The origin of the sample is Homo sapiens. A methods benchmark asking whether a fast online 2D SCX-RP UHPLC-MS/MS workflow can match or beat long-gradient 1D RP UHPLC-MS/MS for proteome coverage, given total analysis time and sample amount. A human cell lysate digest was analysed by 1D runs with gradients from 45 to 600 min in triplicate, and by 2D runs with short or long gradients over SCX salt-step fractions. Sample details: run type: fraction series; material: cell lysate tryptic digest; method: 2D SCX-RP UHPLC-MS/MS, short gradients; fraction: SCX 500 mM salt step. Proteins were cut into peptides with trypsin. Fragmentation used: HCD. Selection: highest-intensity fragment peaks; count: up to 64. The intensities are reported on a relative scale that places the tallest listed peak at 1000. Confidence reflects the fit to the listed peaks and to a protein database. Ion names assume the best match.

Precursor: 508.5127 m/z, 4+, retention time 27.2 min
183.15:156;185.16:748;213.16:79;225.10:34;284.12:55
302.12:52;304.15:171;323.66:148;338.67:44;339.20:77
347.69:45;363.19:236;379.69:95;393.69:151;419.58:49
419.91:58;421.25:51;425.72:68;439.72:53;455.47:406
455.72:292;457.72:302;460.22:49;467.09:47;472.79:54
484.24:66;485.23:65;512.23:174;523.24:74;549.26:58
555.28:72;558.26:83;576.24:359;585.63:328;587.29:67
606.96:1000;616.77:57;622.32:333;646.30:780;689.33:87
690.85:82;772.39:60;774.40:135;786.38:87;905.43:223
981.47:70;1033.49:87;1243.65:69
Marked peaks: y3 +SEK 363.19 | y5 +AD 549.26 | y6 +P 646.30 | y6++ 323.66 | y7 +K 774.40 | y8 +M 905.43 | y9 +Q 1033.49 | y11 +PI 1243.65 | y11++ 622.32 | y12++ +H 690.85 | y16+++ 606.96 | y16++++ 455.47 | b2 +VL 213.16 | b10-NH3++ 555.28 | a2 185.16 | internal-PAD 284.12 | internal-PGM[Oxidation] 302.12 | internal-PIQ 339.20 | internal-PGM[Oxidation]HH 576.24 | y16++++ isotope 455.72
Top hit: VLPGM[Oxidation]HHPIQMKPADSEK [0.99]
Molecular formula: C88H143N25O26S2; Calculated mass: 2030.0078 Da; Organism: Homo sapiens; Observed mass: 2030.022 Da; Order not shown by the fragments: V1-L2, P3-H6, P8-I9, A14-D15, S16-K18